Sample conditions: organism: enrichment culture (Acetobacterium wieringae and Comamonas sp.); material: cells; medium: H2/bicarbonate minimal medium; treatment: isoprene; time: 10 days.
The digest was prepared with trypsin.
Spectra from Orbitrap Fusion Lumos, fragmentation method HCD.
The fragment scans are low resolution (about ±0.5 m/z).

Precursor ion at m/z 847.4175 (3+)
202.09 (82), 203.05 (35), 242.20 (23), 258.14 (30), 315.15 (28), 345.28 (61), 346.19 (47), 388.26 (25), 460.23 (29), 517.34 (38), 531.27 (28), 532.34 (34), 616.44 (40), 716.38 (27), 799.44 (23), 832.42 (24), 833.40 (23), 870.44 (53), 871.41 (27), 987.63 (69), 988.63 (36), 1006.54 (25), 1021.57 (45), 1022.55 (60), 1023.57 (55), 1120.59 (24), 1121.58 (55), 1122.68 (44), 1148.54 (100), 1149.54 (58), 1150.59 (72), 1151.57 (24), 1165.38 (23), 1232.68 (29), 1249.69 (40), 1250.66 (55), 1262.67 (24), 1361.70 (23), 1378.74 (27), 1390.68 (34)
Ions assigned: {"y3+": 388.26, "y4+": 517.34, "y5+": 616.44, "y9+": 987.63, "y10+": 1150.59, "y21++": 1165.38, "b8+": 799.44, "b9+": 870.44, "b11+": 1148.54, "b13+": 1390.68, "y2-NH3+": 258.14, "y11-NH3+": 1262.67, "a11+": 1120.59, "y9+ isotope": 988.63, "b11+ isotope": 1149.54, "y10+ isotope": 1151.57}
Candidate sequences:
1) LPGEVSSEAYDLEYGSNIVEIQK 90%
Formula: C112H174N26O41 | Precursor error: -0.9 ppm | Matched intensity: 42% | Observed mass: 2539.231 Da